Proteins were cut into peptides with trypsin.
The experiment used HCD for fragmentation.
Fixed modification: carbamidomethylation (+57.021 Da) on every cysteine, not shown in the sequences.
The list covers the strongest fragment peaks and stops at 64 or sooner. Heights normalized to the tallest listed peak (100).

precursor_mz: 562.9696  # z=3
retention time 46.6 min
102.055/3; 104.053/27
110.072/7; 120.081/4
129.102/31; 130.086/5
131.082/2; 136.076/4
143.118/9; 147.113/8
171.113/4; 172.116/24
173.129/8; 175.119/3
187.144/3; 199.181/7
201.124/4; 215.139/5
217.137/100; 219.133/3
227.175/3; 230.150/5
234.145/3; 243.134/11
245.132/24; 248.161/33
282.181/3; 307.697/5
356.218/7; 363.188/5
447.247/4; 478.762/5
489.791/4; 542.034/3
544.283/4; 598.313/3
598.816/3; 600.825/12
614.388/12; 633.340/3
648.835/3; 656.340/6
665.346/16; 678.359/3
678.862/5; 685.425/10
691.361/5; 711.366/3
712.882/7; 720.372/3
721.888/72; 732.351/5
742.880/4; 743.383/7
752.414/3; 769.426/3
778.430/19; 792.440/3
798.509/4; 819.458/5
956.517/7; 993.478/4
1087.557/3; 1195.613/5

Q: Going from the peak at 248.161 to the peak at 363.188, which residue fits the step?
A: It works out to 115.027, which fits aspartate (D) (residue mass 115.027).

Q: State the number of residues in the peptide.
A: 14 residues.

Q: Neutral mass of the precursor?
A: Using (m/z − 1.00728) × 3, the mass is 1685.887 Da.

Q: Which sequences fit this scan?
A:
#1 MILEIMHKEAKDTK, 0.99

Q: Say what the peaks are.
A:
* 102.055 = imm. E
* 104.053 = imm. M
* 110.072 = imm. H
* 129.102 = y1-18
* 130.086 = y1-17
* 147.113 = y1
* 199.181 = int IL-28
* 215.139 = int LE-28
* 217.137 = a2
* 227.175 = int IL
* 230.150 = y2-18
* 243.134 = int LE
* 245.132 = b2
* 248.161 = y2
* 356.218 = int ILE
* 363.188 = y3
* 478.762 = y8(2+)
* 544.283 = y9(2+)
* 598.816 = b10(2+)
* 600.825 = y10(2+)
* 656.340 = y11-18(2+)
* 665.346 = y11(2+)
* 691.361 = y6
* 711.366 = b12-18(2+)
* 712.882 = y12-18(2+)
* 720.372 = b12(2+)
* 721.888 = y12(2+)
* 769.426 = y13-18(2+)
* 778.430 = y13(2+)
* 819.458 = y7
* 956.517 = y8
* 1087.557 = y9

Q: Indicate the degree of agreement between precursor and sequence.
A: The error is +1.5 ppm relative to the theoretical m/z of 562.9688.

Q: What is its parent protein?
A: Insulin-like growth factor 2 mRNA-binding protein 1 (IGF2BP1, Q9NZI8), residues 259 to 272.

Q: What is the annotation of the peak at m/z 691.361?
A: mz=691.361; ion=y6; description=the last 6 residues (EAKDTK), charge 1+

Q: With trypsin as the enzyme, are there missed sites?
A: 2, C-terminal to K8 and K11.